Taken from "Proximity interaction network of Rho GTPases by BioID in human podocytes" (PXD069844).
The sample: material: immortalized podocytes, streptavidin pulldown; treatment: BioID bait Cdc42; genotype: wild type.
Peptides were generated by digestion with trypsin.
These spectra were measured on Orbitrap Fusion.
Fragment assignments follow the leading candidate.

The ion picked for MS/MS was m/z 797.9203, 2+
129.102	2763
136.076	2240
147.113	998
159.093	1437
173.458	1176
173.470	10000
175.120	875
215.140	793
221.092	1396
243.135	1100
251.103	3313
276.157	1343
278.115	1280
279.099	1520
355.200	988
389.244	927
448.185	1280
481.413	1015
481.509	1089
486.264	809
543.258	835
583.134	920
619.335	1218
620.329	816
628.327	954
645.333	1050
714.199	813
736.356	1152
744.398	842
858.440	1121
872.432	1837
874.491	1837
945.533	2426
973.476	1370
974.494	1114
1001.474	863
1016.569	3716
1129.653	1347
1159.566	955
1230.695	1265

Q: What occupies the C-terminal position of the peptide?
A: Glutamate, symbol E.

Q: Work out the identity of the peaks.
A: imm Y at 136.076, b2 at 221.092, y2 at 276.157, b3 at 278.115, y3 at 389.244, b5-H2O at 448.185, y5 at 619.335, y8 at 874.491, y9 at 945.533, y10 at 1016.569, y11 at 1129.653, y12 at 1230.695

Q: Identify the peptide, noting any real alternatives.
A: YGGSTIAAGVVTEIKE
P(correct): 99%

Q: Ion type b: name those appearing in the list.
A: b2 and b3.

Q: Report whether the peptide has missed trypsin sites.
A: 1, located after K15.

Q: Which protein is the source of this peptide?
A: HBS1-like protein (HBS1L, Q9Y450), residues 669 to 684.

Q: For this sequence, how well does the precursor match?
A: Theoretical m/z 797.9198; mass error +0.7 ppm.